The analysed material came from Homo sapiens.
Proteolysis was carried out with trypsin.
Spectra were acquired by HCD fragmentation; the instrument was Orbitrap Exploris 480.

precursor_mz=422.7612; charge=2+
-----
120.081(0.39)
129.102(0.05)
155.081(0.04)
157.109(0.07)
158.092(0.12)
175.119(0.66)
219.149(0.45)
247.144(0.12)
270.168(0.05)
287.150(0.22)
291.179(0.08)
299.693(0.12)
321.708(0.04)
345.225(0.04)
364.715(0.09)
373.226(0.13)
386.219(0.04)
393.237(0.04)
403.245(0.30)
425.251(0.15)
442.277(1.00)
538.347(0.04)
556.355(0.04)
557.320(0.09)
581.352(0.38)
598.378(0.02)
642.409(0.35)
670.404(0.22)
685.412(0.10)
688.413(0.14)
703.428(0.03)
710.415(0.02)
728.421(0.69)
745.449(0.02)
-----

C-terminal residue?
Arginine [R].

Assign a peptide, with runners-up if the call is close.
VFRPGLR - 0.99

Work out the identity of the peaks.
y4: 442.277
y6-NH3: 728.421
y1: 175.119
a2: 219.149
immonium F: 120.081
y5-NH3: 581.352
a6: 642.409
b3: 403.245
b6: 670.404
y4-NH3: 425.251
y6^2+: 373.226
b2: 247.144
y5^2+: 299.693
y1-NH3: 158.092
y6-NH3^2+: 364.715
b5: 557.320
y5-NH3^2+: 291.179
y1-H2O: 157.109
b3-NH3: 386.219
y3: 345.225
internal PG: 155.081
y5: 598.378
y6: 745.449